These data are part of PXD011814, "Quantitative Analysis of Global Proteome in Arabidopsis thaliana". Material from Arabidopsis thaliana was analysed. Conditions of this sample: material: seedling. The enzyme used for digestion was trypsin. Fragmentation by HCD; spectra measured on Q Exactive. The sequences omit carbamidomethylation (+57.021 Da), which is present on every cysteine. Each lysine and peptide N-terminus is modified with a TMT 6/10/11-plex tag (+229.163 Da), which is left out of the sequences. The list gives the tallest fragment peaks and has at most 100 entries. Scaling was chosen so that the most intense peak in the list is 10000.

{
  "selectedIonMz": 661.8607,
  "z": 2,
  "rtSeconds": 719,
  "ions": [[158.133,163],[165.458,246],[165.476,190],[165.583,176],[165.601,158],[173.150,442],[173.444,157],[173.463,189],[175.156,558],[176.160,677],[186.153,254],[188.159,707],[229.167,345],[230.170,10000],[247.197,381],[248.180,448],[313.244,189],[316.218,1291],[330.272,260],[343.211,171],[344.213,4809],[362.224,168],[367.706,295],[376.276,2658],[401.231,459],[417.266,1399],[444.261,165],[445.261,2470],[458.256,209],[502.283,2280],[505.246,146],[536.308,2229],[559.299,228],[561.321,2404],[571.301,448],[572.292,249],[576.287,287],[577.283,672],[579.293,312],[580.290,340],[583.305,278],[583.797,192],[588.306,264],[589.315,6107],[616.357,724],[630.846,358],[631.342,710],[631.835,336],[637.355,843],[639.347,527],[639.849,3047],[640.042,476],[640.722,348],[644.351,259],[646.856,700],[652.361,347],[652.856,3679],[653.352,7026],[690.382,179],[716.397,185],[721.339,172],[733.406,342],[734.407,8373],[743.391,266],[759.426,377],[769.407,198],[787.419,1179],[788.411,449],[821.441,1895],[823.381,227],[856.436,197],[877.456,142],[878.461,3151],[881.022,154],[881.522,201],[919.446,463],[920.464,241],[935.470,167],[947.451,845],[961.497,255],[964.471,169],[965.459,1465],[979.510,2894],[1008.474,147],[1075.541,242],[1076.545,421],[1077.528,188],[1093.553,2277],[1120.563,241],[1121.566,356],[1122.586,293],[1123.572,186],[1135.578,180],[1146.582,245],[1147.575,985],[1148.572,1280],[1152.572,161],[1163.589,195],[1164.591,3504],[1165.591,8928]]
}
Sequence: NTGSPTCK
How sure: secure
PTMs: only the fixed ones
Monoisotopic mass: 1321.7066 Da
Intensity explained: 62%
Cleavages seen: 7 of 7
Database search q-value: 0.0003
Observed mass: 1321.707 Da
Fragment annotation:
230.170: intact tag
316.218: a1
344.213: b1
367.706: y4^2
376.276: y1
417.266: a2
445.261: b2
502.283: b3
536.308: y2
561.321: a4
571.301: b4-18
572.292: b4-17
589.315: b4
637.355: y3
652.856: parent-18^2
653.352: parent-17^2
716.397: y4-18
734.407: y4
759.426: a6
769.407: b6-18
787.419: b6
821.441: y5
878.461: y6
919.446: a7
947.451: b7
961.497: y7-18
979.510: y7